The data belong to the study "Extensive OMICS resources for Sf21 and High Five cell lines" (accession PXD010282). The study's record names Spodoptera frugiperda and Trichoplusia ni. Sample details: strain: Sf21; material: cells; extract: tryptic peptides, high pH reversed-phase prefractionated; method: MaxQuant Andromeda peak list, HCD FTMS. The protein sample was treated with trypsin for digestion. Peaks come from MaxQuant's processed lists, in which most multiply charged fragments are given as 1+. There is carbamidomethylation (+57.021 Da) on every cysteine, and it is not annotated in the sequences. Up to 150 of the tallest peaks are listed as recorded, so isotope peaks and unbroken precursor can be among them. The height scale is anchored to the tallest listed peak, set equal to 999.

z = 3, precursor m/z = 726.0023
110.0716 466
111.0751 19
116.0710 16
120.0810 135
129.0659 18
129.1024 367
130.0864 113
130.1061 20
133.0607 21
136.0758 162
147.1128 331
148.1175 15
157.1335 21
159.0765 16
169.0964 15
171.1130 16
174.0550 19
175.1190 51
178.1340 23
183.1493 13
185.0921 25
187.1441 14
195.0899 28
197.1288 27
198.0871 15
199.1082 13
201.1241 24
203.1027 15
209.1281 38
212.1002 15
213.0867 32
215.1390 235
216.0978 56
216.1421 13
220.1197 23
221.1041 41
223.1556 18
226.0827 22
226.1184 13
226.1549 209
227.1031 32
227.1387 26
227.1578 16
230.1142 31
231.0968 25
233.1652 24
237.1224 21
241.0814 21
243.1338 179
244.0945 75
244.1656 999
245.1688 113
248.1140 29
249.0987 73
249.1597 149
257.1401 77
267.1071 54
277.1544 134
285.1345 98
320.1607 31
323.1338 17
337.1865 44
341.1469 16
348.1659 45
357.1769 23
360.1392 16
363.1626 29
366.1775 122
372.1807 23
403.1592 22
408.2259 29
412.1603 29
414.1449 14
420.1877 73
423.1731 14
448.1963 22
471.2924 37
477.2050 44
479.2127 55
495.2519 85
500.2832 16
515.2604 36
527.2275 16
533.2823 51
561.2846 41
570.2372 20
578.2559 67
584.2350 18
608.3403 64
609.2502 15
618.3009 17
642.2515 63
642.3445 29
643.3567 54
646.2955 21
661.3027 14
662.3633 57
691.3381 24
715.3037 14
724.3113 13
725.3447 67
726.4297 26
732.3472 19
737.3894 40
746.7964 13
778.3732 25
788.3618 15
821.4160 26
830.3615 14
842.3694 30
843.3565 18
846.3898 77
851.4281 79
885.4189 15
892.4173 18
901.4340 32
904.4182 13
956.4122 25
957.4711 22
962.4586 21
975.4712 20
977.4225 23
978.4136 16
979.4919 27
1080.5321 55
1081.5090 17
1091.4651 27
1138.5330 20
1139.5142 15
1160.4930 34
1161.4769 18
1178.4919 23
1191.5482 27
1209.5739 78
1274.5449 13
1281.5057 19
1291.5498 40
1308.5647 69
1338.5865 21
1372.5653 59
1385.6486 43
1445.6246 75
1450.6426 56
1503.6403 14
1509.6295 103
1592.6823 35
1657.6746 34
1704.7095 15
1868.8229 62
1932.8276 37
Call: IYFHGNNMNSLM[+15.9949]EHIDPK - 0.99
Explained intensity: 50%
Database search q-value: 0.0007
Stretches of unproven order: I1-Y2, F3-H4, M12-H14, I15-D16
Assigned peaks: [(147.1128, "y1"), (244.1656, "y2"), (885.4189, "y7"), (277.1544, "b2"), (561.2846, "b4"), (618.3009, "b5"), (732.3472, "b6"), (846.3898, "b7"), (977.4225, "b8"), (1091.4651, "b9"), (1178.4919, "b10"), (646.2955, "b11(2+)"), (1704.7095, "b14"), (1932.8276, "b16"), (129.1024, "y1-H2O"), (130.0864, "y1-NH3"), (226.1549, "y2-H2O"), (227.1387, "y2-NH3"), (821.4160, "y7-CH4SO"), (1160.4930, "b10-H2O"), (1161.4769, "b10-NH3"), (1274.5449, "b11-NH3"), (1868.8229, "b16-CH4SO"), (249.1597, "a2"), (533.2823, "a4"), (366.1775, "int HID"), (414.1449, "int M[+15.9949]EH"), (423.1731, "int HGNN"), (448.1963, "int YFH"), (527.2275, "int LM[+15.9949]EH"), (110.0716, "Imm-H"), (120.0810, "Imm-F"), (136.0758, "Imm-Y"), (111.0751, "Imm-H M+1"), (130.1061, "y1-H2O M+1"), (148.1175, "y1 M+1"), (227.1578, "y2-H2O M+1"), (245.1688, "y2 M+1")]